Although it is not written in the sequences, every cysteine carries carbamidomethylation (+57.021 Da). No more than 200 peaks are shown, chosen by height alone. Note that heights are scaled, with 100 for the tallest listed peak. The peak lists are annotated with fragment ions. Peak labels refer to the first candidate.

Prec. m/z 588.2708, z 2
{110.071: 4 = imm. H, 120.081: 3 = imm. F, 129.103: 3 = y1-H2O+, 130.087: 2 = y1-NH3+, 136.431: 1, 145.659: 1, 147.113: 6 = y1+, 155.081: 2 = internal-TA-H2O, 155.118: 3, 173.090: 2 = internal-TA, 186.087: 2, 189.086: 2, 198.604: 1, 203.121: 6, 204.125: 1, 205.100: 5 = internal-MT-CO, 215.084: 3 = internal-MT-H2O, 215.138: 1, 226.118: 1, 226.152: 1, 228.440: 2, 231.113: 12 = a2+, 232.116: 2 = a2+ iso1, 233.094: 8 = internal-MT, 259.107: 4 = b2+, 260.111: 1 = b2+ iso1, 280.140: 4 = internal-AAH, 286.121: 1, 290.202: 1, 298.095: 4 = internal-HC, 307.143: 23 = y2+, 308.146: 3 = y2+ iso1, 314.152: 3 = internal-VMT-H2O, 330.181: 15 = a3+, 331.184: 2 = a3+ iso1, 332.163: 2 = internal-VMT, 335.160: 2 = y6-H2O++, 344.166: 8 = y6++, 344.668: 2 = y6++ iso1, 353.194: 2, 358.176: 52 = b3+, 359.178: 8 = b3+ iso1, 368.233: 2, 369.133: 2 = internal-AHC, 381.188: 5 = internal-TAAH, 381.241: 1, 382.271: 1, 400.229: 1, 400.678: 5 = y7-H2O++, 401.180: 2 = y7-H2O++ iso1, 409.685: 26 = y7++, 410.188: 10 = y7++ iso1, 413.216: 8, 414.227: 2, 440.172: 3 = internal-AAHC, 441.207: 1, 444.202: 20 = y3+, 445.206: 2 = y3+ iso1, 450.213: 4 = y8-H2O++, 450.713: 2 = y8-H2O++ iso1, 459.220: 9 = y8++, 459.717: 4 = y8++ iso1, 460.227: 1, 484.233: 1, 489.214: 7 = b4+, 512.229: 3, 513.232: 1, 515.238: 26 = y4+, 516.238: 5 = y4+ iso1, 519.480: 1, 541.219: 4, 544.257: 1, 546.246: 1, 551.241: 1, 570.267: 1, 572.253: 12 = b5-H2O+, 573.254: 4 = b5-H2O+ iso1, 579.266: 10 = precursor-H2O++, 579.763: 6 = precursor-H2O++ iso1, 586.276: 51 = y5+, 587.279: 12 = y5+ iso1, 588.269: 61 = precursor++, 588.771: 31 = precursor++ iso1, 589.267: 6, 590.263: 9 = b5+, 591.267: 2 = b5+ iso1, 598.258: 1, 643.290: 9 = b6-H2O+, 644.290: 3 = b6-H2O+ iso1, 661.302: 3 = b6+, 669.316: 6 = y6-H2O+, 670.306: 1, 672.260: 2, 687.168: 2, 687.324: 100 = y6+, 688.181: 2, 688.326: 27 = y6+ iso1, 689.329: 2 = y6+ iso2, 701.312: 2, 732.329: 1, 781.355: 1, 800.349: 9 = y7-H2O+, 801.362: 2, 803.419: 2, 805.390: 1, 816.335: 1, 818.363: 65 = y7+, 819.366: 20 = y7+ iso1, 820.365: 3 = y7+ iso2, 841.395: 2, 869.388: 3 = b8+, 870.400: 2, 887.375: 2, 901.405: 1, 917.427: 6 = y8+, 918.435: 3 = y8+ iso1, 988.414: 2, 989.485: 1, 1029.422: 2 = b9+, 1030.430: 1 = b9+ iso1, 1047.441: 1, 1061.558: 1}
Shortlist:
1. (pyro)-QFVMTAAHCK (very high)
Mods: cyclisation to pyroglutamate on the N-terminus; Explained intensity: 89%; Protein's organism: Rattus norvegicus; Precursor neutral mass: 1174.527 Da; Order not fixed by the main ion series: Q1-F2

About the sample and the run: Sample species: Rattus norvegicus. Sample details: material: decellularized polycaprolactone fiber reinforced biotube. Proteolysis: trypsin. The instrument was Orbitrap Fusion, and the fragmentation method was HCD.